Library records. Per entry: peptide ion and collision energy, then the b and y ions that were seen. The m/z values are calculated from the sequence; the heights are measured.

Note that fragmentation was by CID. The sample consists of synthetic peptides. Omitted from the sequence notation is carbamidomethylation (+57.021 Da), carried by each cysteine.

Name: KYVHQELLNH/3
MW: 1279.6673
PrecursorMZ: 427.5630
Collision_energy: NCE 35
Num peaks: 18
156.08 22 y1
248.65 4 y4^2
264.65 9 b4^2
270.12 13 y2
328.68 11 b5^2
377.20 28 y6^2
383.20 20 y3
393.20 15 b6^2
445.73 24 y7^2
449.74 13 b7^2
495.26 35 y8^2
496.29 28 y4
506.28 13 b8^2
528.29 37 b4
563.31 20 b9^2
576.79 100 y9^2
625.33 17 y5
753.39 7 y6

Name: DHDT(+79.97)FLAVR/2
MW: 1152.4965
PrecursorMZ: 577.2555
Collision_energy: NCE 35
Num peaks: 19
175.12 6 y1
253.09 30 b2
274.19 6 y2
345.22 23 y3
368.12 11 b3
393.70 2 y6^2
440.67 1 b7^2
451.21 22 y7^2
458.31 18 y4
490.20 1 b8^2
519.74 100 y8^2
549.13 19 b4
605.38 35 y5
696.20 2 b5
786.39 7 y6
809.29 11 b6
880.32 7 b7
901.42 18 y7
979.39 8 b8

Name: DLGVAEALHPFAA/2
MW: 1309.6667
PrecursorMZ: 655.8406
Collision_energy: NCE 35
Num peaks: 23
229.12 11 b2
286.14 20 b3
385.21 28 b4
405.21 38 y4
428.22 4 y8^2
453.74 6 b9^2
456.25 13 b5
463.74 2 y9^2
513.27 2 y10^2
541.79 6 y11^2
542.27 55 y5
575.80 7 b11^2
585.29 16 b6
598.33 14 y12^2
611.32 37 b12^2
726.39 22 y7
769.41 42 b8
855.44 29 y8
906.47 45 b9
926.47 100 y9
1025.54 5 y10
1082.56 16 y11
1150.59 6 b11

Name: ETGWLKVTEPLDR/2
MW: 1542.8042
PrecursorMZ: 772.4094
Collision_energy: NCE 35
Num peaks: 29
288.12 3 b3
290.15 2 y2
403.23 1 y3
415.22 2 y7^2
458.25 7 b8^2
474.20 8 b4
479.27 6 y8^2
500.28 82 y4
535.81 10 y9^2
571.30 7 b10^2
587.28 26 b5
627.84 6 b11^2
628.85 7 y10^2
629.33 42 y5
657.36 28 y11^2
685.35 15 b12^2
707.89 29 y12^2
715.38 9 b6
730.37 100 y6
814.45 28 b7
829.44 93 y7
915.49 13 b8
957.54 79 y8
1044.54 31 b9
1070.62 42 y9
1254.67 2 b11
1256.70 1 y10
1313.72 3 y11
1369.70 19 b12

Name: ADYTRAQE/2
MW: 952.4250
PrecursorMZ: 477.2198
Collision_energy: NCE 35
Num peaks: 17
148.06 31 y1
187.07 24 b2
276.12 10 y2
302.66 21 y5^2
304.15 7 b5^2
347.16 31 y3
350.13 21 b3
384.19 79 y6^2
403.69 100 b7^2
441.70 28 y7^2
451.18 24 b4
503.26 31 y4
604.30 48 y5
607.28 38 b5
678.32 66 b6
767.37 69 y6
806.38 83 b7

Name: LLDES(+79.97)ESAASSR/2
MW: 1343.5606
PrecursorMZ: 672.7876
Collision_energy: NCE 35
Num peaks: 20
227.18 8 b2
262.15 5 y2
342.20 11 b3
349.18 34 y3
420.22 21 y4
437.67 26 y8^2
471.24 9 b4
491.26 8 y5
502.19 2 y9^2
559.70 14 y10^2
578.29 100 y6
616.25 7 y11^2
638.24 2 b5
767.29 2 b6
874.33 21 y8
925.36 2 b8
996.39 9 b9
1003.37 6 y9
1083.42 2 b10
1118.40 35 y10

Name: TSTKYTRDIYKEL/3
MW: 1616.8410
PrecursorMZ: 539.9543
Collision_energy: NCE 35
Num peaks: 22
189.09 3 b2
195.12 4 y3^2
261.14 2 y2
389.24 4 y3
418.23 2 b4
419.72 5 b7^2
477.24 41 b8^2
519.28 100 y8^2
533.78 33 b9^2
552.30 4 y4
581.29 3 b5
600.82 44 y9^2
615.31 25 b10^2
665.39 32 y5
679.36 64 b11^2
715.39 64 y11^2
743.88 33 b12^2
758.90 10 y12^2
780.41 3 y6
953.47 1 b8
1066.55 3 b9
1229.62 3 b10

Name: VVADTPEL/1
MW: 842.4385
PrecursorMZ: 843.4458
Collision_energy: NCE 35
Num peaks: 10
270.18 4 b3
358.20 100 y3
385.21 3 b4
459.24 19 y4
486.26 86 b5
574.27 7 y5
583.31 5 b6
645.31 18 y6
712.35 48 b7
744.38 2 y7